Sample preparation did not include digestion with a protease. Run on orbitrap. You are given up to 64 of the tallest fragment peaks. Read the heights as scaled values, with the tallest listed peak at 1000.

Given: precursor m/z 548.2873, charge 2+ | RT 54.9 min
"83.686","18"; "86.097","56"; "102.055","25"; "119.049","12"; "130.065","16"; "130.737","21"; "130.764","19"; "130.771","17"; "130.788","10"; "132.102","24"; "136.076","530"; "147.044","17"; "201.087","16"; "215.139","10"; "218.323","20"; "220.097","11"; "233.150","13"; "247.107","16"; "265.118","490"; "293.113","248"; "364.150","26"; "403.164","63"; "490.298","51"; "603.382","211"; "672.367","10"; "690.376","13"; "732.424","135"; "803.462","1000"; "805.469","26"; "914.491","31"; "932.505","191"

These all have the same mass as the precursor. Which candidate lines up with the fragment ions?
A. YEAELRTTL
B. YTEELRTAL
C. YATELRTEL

It is A, YEAELRTTL. Number of matched b and y ions: 9 for A, 3 for B and 2 for C.

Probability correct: 0.99
Peaks accounted for:
132.102	y1+ +L
233.150	y2+ +T
490.298	y4+ +RT
603.382	y5+ +L
732.424	y6+ +E
803.462	y7+ +A
932.505	y8+ +E
293.113	b2+ +YE
364.150	b3+ +A
215.139	y2-H2O+
914.491	y8-H2O+
265.118	a2+
201.087	internal EA
86.097	immonium L/I
102.055	immonium E
136.076	immonium Y